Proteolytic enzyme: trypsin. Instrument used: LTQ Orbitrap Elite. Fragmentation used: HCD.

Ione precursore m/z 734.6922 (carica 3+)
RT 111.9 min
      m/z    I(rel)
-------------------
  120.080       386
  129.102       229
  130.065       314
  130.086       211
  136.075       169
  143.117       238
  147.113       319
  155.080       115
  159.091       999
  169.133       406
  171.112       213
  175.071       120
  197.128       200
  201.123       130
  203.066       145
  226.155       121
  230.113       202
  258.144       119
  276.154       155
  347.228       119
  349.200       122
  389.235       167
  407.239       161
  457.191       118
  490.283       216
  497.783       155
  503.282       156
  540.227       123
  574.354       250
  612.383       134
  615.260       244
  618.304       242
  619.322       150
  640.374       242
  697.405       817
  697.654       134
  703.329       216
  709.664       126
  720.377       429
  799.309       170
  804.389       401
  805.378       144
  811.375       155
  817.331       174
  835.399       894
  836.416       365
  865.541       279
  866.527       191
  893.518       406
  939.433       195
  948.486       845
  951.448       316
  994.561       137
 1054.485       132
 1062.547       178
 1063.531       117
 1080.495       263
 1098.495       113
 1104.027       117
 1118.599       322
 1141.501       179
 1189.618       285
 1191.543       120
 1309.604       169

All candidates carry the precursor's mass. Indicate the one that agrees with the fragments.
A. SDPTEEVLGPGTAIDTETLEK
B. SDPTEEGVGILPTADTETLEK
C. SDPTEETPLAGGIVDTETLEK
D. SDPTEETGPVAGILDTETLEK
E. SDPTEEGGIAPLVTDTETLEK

Candidate D.

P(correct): 99%
Labelled peaks: {"129.102": "y1-H2O", "130.086": "y1-NH3", "147.113": "y1", "175.071": "a2", "203.066": "b2", "258.144": "y2-H2O", "276.154": "y2", "389.235": "y3", "457.191": "int. PTEE", "490.283": "y4", "615.260": "int. PTEETG", "619.322": "y5", "720.377": "y6", "799.309": "b8-H2O", "817.331": "b8", "835.399": "y7", "948.486": "y8", "1118.599": "y10", "1141.501": "b12", "1189.618": "y11"}